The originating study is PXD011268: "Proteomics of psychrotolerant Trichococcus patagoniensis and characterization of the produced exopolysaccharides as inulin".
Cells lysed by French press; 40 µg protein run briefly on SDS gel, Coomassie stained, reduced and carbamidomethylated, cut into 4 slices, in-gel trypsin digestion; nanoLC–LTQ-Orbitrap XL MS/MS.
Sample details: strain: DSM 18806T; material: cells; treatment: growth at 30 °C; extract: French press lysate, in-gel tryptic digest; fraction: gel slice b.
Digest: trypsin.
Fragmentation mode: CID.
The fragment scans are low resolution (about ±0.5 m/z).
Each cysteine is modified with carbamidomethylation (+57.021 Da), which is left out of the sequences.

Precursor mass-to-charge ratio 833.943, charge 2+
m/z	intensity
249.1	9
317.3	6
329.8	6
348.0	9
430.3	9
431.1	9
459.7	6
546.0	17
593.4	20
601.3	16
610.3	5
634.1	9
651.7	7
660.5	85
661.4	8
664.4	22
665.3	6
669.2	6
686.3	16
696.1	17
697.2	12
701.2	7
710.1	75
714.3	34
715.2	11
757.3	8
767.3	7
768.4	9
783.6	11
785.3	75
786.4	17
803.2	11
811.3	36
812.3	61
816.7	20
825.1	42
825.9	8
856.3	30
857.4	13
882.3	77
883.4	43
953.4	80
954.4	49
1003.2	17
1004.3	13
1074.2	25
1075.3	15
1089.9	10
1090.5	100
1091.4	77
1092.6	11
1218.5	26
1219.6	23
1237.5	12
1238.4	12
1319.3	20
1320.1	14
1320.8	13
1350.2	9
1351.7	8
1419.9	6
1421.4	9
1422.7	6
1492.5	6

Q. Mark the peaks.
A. y10 = 1090.5, y12++ = 660.5, y9 = 953.4, y8 = 882.3, y10 isotope = 1091.4, y13++ = 710.1, b7 = 785.3, y9 isotope = 954.4, y8 isotope = 883.4, precursor-H2O++ = 825.1, y7 = 811.3, b6 = 714.3, b8 = 856.3, y11 = 1218.5, b10 = 1074.2, y11 isotope = 1219.6, y6 = 664.4, y12 = 1319.3, y5 = 593.4, b6-H2O = 696.1, b9 = 1003.2, b7 isotope = 786.4, y10++ = 546.0, a6 = 686.3, b10 isotope = 1075.3, y12 isotope = 1320.1, b9 isotope = 1004.3, b8 isotope = 857.4, b11 = 1237.5, b11 isotope = 1238.4, y14++ = 783.6, b6 isotope = 715.2, y4 = 430.3, b13 = 1421.4, b2 = 249.1, b3 = 348.0, a7 = 757.3, b7-H2O = 767.3, y6 isotope = 665.3, b3-H2O = 329.8, y3 = 317.3, b14 = 1492.5

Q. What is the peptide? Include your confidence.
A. TFVTQHAAFAYLAAR
How sure: 0.99
Lower-ranked matches: none close

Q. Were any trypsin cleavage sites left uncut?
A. No missed cleavages.

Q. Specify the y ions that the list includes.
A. y3, y4, y5, y6, y7, y8, y9, y10, y11, y12, y13 and y14.